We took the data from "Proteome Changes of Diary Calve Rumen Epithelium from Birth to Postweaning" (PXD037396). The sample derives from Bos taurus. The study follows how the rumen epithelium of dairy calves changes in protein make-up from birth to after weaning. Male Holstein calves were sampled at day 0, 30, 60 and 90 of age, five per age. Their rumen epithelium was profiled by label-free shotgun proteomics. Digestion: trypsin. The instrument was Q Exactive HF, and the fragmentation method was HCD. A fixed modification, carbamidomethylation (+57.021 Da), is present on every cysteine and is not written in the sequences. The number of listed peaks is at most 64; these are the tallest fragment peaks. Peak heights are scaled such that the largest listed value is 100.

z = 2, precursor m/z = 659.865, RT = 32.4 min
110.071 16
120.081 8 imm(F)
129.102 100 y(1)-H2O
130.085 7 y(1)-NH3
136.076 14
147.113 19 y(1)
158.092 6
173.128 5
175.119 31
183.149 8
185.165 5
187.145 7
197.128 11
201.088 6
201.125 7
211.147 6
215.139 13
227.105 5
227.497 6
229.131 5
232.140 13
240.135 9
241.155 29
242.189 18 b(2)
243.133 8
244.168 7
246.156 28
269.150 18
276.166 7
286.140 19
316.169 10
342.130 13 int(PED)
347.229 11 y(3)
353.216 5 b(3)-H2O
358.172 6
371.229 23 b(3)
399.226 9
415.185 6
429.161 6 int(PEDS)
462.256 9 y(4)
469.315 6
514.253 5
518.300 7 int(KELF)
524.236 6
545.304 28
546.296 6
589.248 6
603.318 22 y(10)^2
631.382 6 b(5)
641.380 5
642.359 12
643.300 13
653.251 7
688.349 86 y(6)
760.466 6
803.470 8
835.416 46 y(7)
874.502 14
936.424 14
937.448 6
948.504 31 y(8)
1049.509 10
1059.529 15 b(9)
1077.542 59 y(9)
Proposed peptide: IKELFPEDSLK [99%]
Modified residues: none; Chemical formula: C61H99N13O19; Calculated mass: 1317.7180 Da; Share of listed intensity explained: 51%; Bonds covered: 9 of 10; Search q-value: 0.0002; Observed mass: 1317.715 Da; Residues whose order the peaks leave open: P6-E7